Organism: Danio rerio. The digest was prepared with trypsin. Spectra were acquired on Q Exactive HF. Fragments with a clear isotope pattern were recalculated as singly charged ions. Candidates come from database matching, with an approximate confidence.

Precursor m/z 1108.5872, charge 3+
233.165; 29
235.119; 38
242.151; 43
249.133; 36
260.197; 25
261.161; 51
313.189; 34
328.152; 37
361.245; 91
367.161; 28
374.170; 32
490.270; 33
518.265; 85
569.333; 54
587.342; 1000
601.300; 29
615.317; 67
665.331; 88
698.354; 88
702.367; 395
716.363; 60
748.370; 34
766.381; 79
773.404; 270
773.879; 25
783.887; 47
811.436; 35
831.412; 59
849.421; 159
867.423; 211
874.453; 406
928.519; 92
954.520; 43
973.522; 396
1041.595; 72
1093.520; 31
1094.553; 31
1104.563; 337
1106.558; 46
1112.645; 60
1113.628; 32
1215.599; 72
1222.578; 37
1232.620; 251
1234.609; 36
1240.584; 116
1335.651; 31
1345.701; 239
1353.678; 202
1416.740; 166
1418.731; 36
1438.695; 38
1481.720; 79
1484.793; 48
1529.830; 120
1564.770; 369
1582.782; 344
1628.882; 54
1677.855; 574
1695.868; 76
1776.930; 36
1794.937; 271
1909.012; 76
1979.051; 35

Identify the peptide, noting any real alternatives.
FLAGEFTTPEFIQTLVIALQMVTADPETIK
Reliability: secure, 99%

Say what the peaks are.
260.20: y2
361.25: y3
587.34: y5
702.37: y6
773.40: y7
874.45: y8
973.52: y9
1104.56: y10
1232.62: y11
1345.70: y12
1416.74: y13
1529.83: y14
1628.88: y15
261.16: b2
518.27: b5
665.33: b6
766.38: b7
867.42: b8
1093.52: b10
1240.58: b11
1353.68: b12
1481.72: b13
1582.78: b14
1695.87: b15
1794.94: b16
1979.05: b18
569.33: y5-H2O
1215.60: y11-NH3
748.37: b7-H2O
849.42: b8-H2O
1222.58: b11-H2O
1335.65: b12-H2O
1564.77: b14-H2O
1677.86: b15-H2O
1776.93: b16-H2O
233.17: a2
490.27: a5
242.15: int(IQ)
313.19: int(ALQ)
328.15: int(TPE)
374.17: int(PEF)
615.32: int(PEFIQ)
716.36: int(PEFIQT)

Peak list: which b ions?
b2, b5, b6, b7, b8, b10, b11, b12, b13, b14, b15, b16 and b18.

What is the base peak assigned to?
That's y5 at m/z 587.342, in other words the last 5 residues (PETIK), charge 1+.